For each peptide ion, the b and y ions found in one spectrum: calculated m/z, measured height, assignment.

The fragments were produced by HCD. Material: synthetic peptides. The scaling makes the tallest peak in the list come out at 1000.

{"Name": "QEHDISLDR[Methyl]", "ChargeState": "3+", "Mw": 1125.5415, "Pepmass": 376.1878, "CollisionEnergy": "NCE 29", "mass": [189.135, 209.126, 255.601, 258.108, 304.162, 395.167, 417.246, 435.227, 504.278, 510.194, 617.362, 732.389], "i": [640, 10, 50, 10, 710, 50, 650, 60, 1000, 260, 160, 150], "ion": ["y1", "y3²⁺", "b4²⁺", "b2", "y2", "b3", "y3", "y7²⁺", "y4", "b4", "y5", "y6"]}

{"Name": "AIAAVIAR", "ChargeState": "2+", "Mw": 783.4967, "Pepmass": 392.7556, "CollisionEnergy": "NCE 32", "mass": [175.119, 185.128, 246.156, 256.166, 359.240, 458.309, 529.346, 600.383], "i": [310, 250, 40, 110, 130, 170, 270, 1000], "ion": ["y1", "b2", "y2", "b3", "y3", "y4", "y5", "y6"]}

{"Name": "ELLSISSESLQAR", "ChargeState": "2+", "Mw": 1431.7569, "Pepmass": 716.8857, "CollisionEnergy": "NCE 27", "mass": [175.119, 243.134, 246.156, 356.218, 374.215, 443.250, 487.299, 495.764, 556.334, 574.331, 595.822, 643.366, 703.373, 790.405, 859.441, 877.437, 990.521, 1059.557, 1077.553, 1190.638], "i": [30, 400, 50, 110, 60, 110, 40, 20, 20, 130, 40, 20, 100, 270, 40, 1000, 230, 20, 430, 130], "ion": ["y1", "b2", "y2", "b3", "y3", "b4", "y4", "y9²⁺", "b5", "y5", "y11²⁺", "b6", "y6", "y7", "b8", "y8", "y9", "b10", "y10", "y11"]}

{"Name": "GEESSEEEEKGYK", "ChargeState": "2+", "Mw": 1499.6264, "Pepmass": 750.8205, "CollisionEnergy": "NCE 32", "mass": [147.113, 187.071, 310.176, 316.114, 367.198, 403.146, 495.293, 506.235, 549.751, 593.267, 619.221, 624.335, 657.788, 722.310, 748.263, 753.378, 877.306, 882.420, 1006.348, 1011.463, 1098.495, 1134.443, 1185.527, 1191.465, 1314.570, 1354.528], "i": [270, 1000, 140, 290, 430, 120, 300, 20, 140, 380, 30, 210, 430, 30, 20, 300, 30, 490, 30, 400, 440, 20, 530, 80, 200, 80], "ion": ["y1", "b2", "y2", "b3", "y3", "b4", "y4", "y8²⁺", "y9²⁺", "y10²⁺", "b6", "y5", "y11²⁺", "y12²⁺", "b7", "y6", "b8", "y7", "b9", "y8", "y9", "b10", "y10", "b11", "y11", "b12"]}

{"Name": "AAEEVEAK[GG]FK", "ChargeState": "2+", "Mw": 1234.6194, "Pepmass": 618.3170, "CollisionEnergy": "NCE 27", "mass": [143.081, 147.113, 272.124, 294.181, 401.167, 418.237, 482.759, 500.235, 536.319, 547.280, 582.798, 607.356, 629.278, 700.315, 736.399, 835.467, 942.453, 964.510, 1089.521, 1093.552, 1164.589], "i": [430, 80, 300, 220, 410, 60, 20, 150, 270, 160, 120, 540, 60, 30, 1000, 660, 40, 440, 20, 220, 20], "ion": ["b2", "y1", "b3", "y2", "b4", "y6²⁺", "y7²⁺", "b5", "y3", "y8²⁺", "y9²⁺", "y4", "b6", "b7", "y5", "y6", "b8", "y7", "b9", "y8", "y9"]}

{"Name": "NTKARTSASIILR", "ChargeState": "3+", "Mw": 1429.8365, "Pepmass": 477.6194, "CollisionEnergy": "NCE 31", "mass": [175.119, 201.147, 257.689, 286.169, 288.203, 336.693, 344.193, 380.209, 401.287, 415.728, 459.244, 508.814, 514.371, 544.333, 601.403, 608.380, 658.904, 672.440, 830.448, 917.480, 1030.564], "i": [70, 10, 20, 10, 80, 10, 30, 20, 280, 30, 30, 60, 110, 1000, 200, 30, 240, 70, 30, 50, 20], "ion": ["y1", "y3²⁺", "y4²⁺", "b5²⁺", "y2", "b6²⁺", "b3", "b7²⁺", "y3", "b8²⁺", "b9²⁺", "y9²⁺", "y4", "y10²⁺", "y5", "y11²⁺", "y12²⁺", "y6", "b8", "b9", "b10"]}

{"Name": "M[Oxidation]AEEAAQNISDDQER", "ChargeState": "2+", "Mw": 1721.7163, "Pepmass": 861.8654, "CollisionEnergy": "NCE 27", "mass": [219.080, 304.162, 348.122, 432.220, 477.165, 547.247, 548.202, 619.239, 662.274, 747.298, 749.306, 862.390, 974.425, 976.433, 1104.492, 1175.529, 1246.566, 1375.608, 1504.651], "i": [478, 104, 373, 134, 254, 149, 224, 179, 149, 119, 1000, 507, 164, 627, 567, 791, 522, 373, 179], "ion": ["b2", "y2", "b3", "y3", "b4", "y4", "b5", "b6", "y5", "b7", "y6", "y7", "b9", "y8", "y9", "y10", "y11", "y12", "y13"]}

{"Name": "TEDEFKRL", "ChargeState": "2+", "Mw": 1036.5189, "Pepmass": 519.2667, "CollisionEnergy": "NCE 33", "mass": [231.098, 288.203, 346.124, 404.222, 416.298, 453.719, 468.743, 475.167, 563.366, 692.409, 807.436, 936.479], "i": [250, 70, 100, 190, 100, 50, 120, 30, 220, 290, 1000, 130], "ion": ["b2", "y2", "b3", "y6²⁺", "y3", "b7²⁺", "y7²⁺", "b4", "y4", "y5", "y6", "y7"]}

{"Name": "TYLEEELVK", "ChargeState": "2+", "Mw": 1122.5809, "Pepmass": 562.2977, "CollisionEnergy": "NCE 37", "mass": [147.113, 246.181, 265.118, 359.265, 378.202, 488.308, 507.245, 617.350, 636.288, 746.393, 859.477, 1022.540], "i": [380, 460, 1000, 380, 50, 240, 10, 300, 10, 490, 810, 50], "ion": ["y1", "y2", "b2", "y3", "b3", "y4", "b4", "y5", "b5", "y6", "y7", "y8"]}

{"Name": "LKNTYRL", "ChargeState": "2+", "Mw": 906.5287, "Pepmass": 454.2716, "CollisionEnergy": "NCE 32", "mass": [132.102, 242.186, 288.203, 356.229, 388.724, 397.730, 451.266, 552.314, 666.357, 794.452], "i": [10, 70, 20, 20, 20, 230, 40, 160, 1000, 110], "ion": ["y1", "b2", "y2", "b3", "b6²⁺", "y6²⁺", "y3", "y4", "y5", "y6"]}

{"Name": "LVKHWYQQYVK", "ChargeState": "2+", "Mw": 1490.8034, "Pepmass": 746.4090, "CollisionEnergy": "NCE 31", "mass": [147.113, 213.160, 246.181, 409.245, 478.314, 537.303, 542.290, 576.285, 623.822, 640.333, 664.393, 665.362, 673.356, 689.867, 827.456, 828.425, 955.515, 1014.504, 1083.573, 1151.563, 1246.637, 1279.658, 1345.705], "i": [300, 130, 230, 170, 90, 130, 120, 820, 210, 540, 150, 140, 110, 150, 90, 610, 80, 1000, 120, 800, 130, 180, 90], "ion": ["y1", "b2", "y2", "y3", "b4", "y4", "b8²⁺", "y8²⁺", "b9²⁺", "y9²⁺", "b5", "y5", "b10²⁺", "y10²⁺", "b6", "y6", "b7", "y7", "b8", "y8", "b9", "y9", "b10"]}

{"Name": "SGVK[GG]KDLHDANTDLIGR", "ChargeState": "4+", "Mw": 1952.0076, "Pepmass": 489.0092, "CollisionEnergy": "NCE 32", "mass": [145.061, 173.116, 175.119, 229.658, 232.140, 244.129, 345.224, 427.218, 458.309, 490.270, 547.783, 573.336, 583.302, 622.666, 640.323, 690.847, 729.389, 748.360, 804.902, 842.473, 979.532, 1094.559], "i": [20, 40, 170, 40, 710, 30, 1000, 30, 650, 30, 120, 150, 180, 20, 420, 130, 70, 520, 50, 50, 40, 20], "ion": ["b2", "y3²⁺", "y1", "y4²⁺", "y2", "b3", "y3", "b11³⁺", "y4", "b8²⁺", "b9²⁺", "y5", "b10²⁺", "y16³⁺", "b11²⁺", "b12²⁺", "b6", "b13²⁺", "b14²⁺", "b7", "b8", "b9"]}

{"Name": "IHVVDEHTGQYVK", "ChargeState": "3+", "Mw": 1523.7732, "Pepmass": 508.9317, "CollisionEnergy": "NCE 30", "mass": [147.113, 246.181, 251.150, 350.219, 409.245, 415.711, 416.719, 481.241, 538.754, 558.775, 564.314, 588.288, 594.325, 637.822, 640.307, 689.841, 693.357, 695.372, 706.352, 832.431, 1076.501, 1175.569], "i": [859, 120, 761, 196, 65, 54, 98, 250, 261, 304, 185, 522, 533, 1000, 228, 87, 185, 424, 261, 185, 152, 76], "ion": ["y1", "y2", "b2", "b3", "y3", "b7²⁺", "y7²⁺", "y8²⁺", "y9²⁺", "b10²⁺", "b5", "y10²⁺", "y5", "y11²⁺", "b11²⁺", "b12²⁺", "b6", "y6", "y12²⁺", "y7", "y9", "y10"]}

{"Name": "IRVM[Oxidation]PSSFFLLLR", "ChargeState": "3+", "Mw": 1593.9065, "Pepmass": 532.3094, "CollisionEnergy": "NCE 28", "mass": [175.119, 257.689, 258.652, 288.203, 307.178, 331.223, 350.694, 369.261, 394.210, 401.287, 404.758, 467.744, 514.371, 516.296, 540.316, 541.279, 597.821, 661.440, 700.381, 741.419, 787.413, 808.508, 895.540, 934.482, 982.572, 1079.625, 1081.550, 1194.634], "i": [150, 30, 190, 230, 10, 100, 250, 30, 80, 760, 30, 120, 1000, 600, 20, 120, 20, 870, 100, 20, 300, 330, 490, 410, 20, 20, 210, 20], "ion": ["y1", "y4²⁺", "b4²⁺", "y2", "b5²⁺", "y5²⁺", "b6²⁺", "b3", "b7²⁺", "y3", "y6²⁺", "b8²⁺", "y4", "b4", "y9²⁺", "b9²⁺", "b10²⁺", "y5", "b6", "y12²⁺", "b7", "y6", "y7", "b8", "y8", "y9", "b9", "b10"]}